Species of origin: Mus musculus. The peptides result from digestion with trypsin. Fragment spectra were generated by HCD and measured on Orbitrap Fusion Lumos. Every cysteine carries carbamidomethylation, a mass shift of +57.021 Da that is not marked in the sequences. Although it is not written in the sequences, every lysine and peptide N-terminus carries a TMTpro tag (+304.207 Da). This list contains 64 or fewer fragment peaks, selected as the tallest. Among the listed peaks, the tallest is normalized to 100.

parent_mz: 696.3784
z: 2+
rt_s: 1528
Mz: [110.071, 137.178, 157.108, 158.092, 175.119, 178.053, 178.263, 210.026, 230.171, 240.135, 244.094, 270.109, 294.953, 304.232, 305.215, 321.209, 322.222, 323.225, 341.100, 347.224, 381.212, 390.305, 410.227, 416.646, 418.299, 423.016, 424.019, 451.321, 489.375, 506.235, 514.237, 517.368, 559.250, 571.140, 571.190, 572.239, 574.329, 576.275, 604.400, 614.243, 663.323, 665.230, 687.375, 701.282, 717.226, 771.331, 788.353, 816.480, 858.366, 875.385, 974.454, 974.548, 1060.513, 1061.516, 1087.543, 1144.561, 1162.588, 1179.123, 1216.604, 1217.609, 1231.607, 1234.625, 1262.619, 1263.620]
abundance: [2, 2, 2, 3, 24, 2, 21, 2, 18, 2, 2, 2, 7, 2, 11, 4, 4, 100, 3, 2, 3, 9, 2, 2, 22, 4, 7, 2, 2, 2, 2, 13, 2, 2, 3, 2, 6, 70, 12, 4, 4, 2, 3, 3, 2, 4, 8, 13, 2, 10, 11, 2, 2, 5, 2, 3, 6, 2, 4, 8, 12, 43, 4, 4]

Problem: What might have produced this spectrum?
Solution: LVSPDGTQDR [confident]

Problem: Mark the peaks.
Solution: 175.12 -> y1; 576.28 -> y5; 788.35 -> y7; 875.39 -> y8; 974.45 -> y9; 418.30 -> b1; 517.37 -> b2; 604.40 -> b3; 816.48 -> b5; 974.55 -> b7; 157.11 -> y1-H2O; 158.09 -> y1-NH3; 559.25 -> y5-NH3; 771.33 -> y7-NH3; 858.37 -> y8-NH3; 390.31 -> a1; 489.38 -> a2; 687.38 -> precursor-H2O^2; 270.11 -> internal PDG; 614.24 -> internal PDGTQD; 305.22 -> intact tag

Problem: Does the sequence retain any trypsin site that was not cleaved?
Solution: Missed sites: 0.

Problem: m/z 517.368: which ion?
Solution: The m/z 517.368 peak is b2, meaning the first 2 residues (LV), charge 1+.